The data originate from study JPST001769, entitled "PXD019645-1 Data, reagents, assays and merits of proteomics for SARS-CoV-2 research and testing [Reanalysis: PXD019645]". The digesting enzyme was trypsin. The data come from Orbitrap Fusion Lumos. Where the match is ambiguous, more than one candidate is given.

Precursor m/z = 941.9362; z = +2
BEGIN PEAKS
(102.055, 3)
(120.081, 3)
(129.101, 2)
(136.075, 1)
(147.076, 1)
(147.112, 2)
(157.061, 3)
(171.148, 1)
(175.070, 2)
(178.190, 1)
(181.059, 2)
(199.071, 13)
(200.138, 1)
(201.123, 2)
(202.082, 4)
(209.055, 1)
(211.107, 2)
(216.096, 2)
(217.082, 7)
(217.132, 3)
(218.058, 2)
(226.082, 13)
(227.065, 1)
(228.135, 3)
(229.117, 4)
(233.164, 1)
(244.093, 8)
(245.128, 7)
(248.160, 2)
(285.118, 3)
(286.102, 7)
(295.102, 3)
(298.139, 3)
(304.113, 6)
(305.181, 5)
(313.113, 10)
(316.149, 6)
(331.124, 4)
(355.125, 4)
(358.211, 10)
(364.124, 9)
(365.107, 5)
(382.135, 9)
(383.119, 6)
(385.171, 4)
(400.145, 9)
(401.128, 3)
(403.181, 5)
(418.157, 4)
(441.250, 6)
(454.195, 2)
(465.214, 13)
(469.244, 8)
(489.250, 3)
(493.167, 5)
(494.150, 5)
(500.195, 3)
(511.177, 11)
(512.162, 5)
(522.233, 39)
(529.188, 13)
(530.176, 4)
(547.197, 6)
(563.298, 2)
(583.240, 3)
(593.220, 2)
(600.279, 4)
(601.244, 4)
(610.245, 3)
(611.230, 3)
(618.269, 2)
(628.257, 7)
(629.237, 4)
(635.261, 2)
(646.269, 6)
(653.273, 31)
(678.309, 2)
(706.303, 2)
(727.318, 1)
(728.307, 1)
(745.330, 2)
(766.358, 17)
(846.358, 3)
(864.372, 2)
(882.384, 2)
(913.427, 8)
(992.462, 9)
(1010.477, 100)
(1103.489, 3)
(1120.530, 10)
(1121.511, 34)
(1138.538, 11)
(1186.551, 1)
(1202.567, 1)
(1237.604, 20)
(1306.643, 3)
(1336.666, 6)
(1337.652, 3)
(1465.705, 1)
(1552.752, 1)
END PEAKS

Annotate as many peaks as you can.
147.112 y1 +K | 248.160 y2 +T | 305.181 y3 +G | 465.214 y4 +C[Carbamidomethyl] | 522.233 y5 +G | 653.273 y6 +M | 766.358 y7 +L | 913.427 y8 +F | 1010.477 y9 +P | 1138.538 y10 +Q | 1237.604 y11 +V | 1336.666 y12 +V | 1465.705 y13 +E | 1552.752 y14 +S | 244.093 b2 +EN | 331.124 b3 +S | 418.157 b4 +S | 547.197 b5 +E | 646.269 b6 +V | 745.330 b7 +V | 129.101 y1-H2O | 635.261 y6-H2O | 992.462 y9-H2O | 1120.530 y10-H2O | 1121.511 y10-NH3 | 226.082 b2-H2O | 227.065 b2-NH3 | 313.113 b3-H2O | 400.145 b4-H2O | 401.128 b4-NH3 | 529.188 b5-H2O | 530.176 b5-NH3 | 628.257 b6-H2O | 629.237 b6-NH3 | 727.318 b7-H2O | 728.307 b7-NH3 | 102.055 a1 | 216.096 a2 | 618.269 a6 | 147.076 int(SS-CO) | 157.061 int(SS-H2O) | 175.070 int(SS) | 199.071 int(SE-H2O) | 200.138 int(VQ-CO) | 201.123 int(EV-CO) | 202.082 int(NS) | 211.107 int(EV-H2O) | 217.082 int(SE) | 217.132 int(PF-CO) | 218.058 int(GC[Carbamidomethyl]) | 228.135 int(VQ) | 229.117 int(EV) | 245.128 int(PF) | 286.102 int(SSE-H2O) | 298.139 int(SEV-H2O) | 304.113 int(SSE) | 316.149 int(SEV) | 358.211 int(PFL) | 403.181 int(SSEV) | 489.250 int(PFLM) | 706.303 int(PFLMGC[Carbamidomethyl]) | 120.081 imm(F)

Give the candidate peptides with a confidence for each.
{"ENSSEVVQPFLMGC[Carbamidomethyl]GTK": "99%"}